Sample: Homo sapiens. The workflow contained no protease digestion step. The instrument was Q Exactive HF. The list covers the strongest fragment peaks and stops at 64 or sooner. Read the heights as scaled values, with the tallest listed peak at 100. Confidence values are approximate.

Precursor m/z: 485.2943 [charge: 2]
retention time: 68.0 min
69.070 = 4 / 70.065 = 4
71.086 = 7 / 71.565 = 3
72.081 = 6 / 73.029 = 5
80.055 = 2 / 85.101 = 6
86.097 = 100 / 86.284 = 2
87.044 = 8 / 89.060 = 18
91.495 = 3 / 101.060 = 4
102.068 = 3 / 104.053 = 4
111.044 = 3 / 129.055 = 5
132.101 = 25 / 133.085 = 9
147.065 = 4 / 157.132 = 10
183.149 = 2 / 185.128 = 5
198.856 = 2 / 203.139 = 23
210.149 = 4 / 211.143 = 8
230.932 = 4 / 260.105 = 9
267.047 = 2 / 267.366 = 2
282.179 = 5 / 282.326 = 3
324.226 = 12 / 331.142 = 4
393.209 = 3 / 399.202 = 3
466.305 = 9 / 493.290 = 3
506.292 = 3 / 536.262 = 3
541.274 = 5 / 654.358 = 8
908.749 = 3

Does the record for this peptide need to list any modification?
No.

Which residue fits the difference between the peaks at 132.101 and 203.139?
The two peaks differ by 71.038; this matches alanine (A), residue mass 71.037.

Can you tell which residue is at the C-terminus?
It is leucine or isoleucine (L/I).

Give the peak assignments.
mz,ion
132.10,y1 +L
203.14,y2 +A
260.11,b2 +MQ
331.14,b3 +A
541.27,b5 +PL
654.36,b6 +L
185.13,y2-H2O
183.15,internal-PL-CO
211.14,internal-PL
282.18,internal-APL
324.23,internal-PLL
70.07,imm. P
86.10,imm. L/I
104.05,imm. M

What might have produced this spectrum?
MQAPLLIAL, 99%

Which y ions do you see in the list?
y1 and y2.

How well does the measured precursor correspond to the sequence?
Calc. m/z 485.2937, error +1.2 ppm.

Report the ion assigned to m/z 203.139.
m/z 203.139 is labelled y2, which refers to the last 2 residues (AL), charge 1+.

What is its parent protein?
Ganglioside GM2 activator (GM2A, P17900), residues 5 to 13.